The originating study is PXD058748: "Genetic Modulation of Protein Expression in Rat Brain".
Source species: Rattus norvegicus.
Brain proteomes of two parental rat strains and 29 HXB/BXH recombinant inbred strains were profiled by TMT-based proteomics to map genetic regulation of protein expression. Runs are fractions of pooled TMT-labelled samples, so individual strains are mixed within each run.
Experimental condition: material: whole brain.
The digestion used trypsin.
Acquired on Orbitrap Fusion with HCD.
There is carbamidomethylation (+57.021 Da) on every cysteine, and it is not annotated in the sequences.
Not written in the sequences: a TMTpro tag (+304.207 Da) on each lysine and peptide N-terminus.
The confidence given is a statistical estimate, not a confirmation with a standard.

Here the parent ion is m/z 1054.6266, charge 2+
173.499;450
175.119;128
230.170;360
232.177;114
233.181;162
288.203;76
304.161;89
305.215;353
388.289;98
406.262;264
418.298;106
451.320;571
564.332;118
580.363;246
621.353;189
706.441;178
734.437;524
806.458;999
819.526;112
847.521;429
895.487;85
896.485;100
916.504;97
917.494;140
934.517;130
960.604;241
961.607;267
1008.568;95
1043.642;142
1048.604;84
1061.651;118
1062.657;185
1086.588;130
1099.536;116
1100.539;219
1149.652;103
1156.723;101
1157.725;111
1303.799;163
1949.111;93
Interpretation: TGTGLLLTLQPEEK
Est. probability: 0.99
Chemical formula: C82[13C]14H164N18[15N]4O29
Theoretical neutral mass: 2107.2386 Da
Precursor mass error: +0.0 ppm
Share of listed intensity explained: 64%
Bond coverage: 11 of 13
Source protein: Glucosylceramidase (Gba1, B2RYC9)
Precursor neutral mass: 2107.239 Da
Order not shown by the fragments: G2-T3, P11-E12
Ion assignments:
  451.320 y1 +K
  580.363 y2 +E
  806.458 y4 +PE
  934.517 y5 +Q
  406.262 b1 +T
  564.332 b3 +GT
  621.353 b4 +G
  734.437 b5 +L
  847.521 b6 +L
  960.604 b7 +L
  1061.651 b8 +T
  916.504 y5-H2O
  917.494 y5-NH3
  1043.642 b8-H2O
  1156.723 b9-H2O
  706.441 a5
  819.526 a6
  305.215 cleaved tag
  961.607 b7 13C
  1157.725 b9-H2O 13C